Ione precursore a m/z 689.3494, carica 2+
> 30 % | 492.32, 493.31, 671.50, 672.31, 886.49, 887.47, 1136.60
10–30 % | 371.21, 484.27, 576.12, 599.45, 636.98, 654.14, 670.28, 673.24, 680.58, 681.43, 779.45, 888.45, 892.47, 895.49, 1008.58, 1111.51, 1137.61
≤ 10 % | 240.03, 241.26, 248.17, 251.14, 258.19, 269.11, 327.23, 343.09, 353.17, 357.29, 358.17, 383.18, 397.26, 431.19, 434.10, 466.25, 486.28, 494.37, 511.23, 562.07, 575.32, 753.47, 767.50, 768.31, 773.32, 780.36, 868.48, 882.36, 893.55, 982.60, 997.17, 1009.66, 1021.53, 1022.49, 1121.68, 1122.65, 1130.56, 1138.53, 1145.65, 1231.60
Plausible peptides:
- IKDEID[Carbamidomethyl]DPFTK | weak
- IKDEIDD[Carbamidomethyl]PFTK | very weak
Observed mass: 1376.684 Da
Ions assigned (first sequence):
248.17: y2 +TK
492.32: y4 +PF
779.45: y6 +D[Carbamidomethyl]D
892.47: y7 +I
1021.53: y8 +E
511.23: y8^2
1136.60: y9 +D
357.29: b3 +IKD
486.28: b4 +E
599.45: b5 +I
886.49: b7 +D[Carbamidomethyl]D
1130.56: b9 +PF
1231.60: b10 +T
753.47: b6-H2O
868.48: b7-H2O
680.58: precursor-H2O^2
493.31: y4 isotope
887.47: b7 isotope
893.55: y7 isotope
1137.61: y9 isotope

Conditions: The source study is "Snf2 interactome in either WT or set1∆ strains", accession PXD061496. Sampled organism(s): Saccharomyces cerevisiae. Sample details: material: Snf2-GFP affinity purification; extract: GFP nanobody pull-down, in-gel trypsin digest. Peptides were produced with trypsin as the protease. MS used: Orbitrap Fusion. Fragment masses are of low resolution, good to about 0.5 m/z.